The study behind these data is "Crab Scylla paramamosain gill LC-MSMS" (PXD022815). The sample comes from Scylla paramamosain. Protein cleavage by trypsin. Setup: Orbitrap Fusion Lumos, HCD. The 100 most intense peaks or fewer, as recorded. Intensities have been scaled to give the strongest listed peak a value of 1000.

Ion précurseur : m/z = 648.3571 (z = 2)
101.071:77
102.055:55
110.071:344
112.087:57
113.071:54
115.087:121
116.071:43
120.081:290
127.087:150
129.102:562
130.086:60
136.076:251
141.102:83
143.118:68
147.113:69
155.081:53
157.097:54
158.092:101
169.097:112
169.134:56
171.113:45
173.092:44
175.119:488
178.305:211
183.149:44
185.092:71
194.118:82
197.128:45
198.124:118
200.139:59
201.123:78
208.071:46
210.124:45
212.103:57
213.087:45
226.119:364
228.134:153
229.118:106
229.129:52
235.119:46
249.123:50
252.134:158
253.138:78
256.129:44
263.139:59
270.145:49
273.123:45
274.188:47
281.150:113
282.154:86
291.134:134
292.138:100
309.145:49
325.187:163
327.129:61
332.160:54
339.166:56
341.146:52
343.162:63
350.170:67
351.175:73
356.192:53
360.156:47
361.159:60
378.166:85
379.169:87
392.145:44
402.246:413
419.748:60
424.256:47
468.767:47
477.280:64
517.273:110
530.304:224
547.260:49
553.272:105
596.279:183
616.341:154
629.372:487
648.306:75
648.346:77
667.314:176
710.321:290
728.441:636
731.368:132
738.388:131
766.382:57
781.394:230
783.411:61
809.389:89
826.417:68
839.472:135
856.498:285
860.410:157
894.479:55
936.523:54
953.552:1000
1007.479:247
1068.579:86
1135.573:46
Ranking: {"GGLDPQVVQQVR": 0.99}
Modifications: none; Chemical formula: C55H94N18O18; Share of listed intensity explained: 38%; Cleavages seen: 9 of 11; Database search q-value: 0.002; From protein: Laminin subunit alpha (O3P69_010835, A0AAW0TGI6)
Interpreted peaks: 101.071 (Q immonium), 112.087 (R-NH3 immonium), 158.092 (y1-NH3), 175.119 (y1), 200.139 (a3), 210.124 (b3-H2O), 228.134 (b3), 274.188 (y2), 325.187 (int. PQV), 341.146 (int. DPQ), 343.162 (b4), 356.192 (int. VQQ), 402.246 (y3), 424.256 (int. PQVV), 468.767 (y8-NH3++), 477.280 (y8++), 530.304 (y4), 629.372 (y5), 728.441 (y6), 839.472 (y7-NH3), 856.498 (y7), 936.523 (y8-NH3), 953.552 (y8), 1068.579 (y9)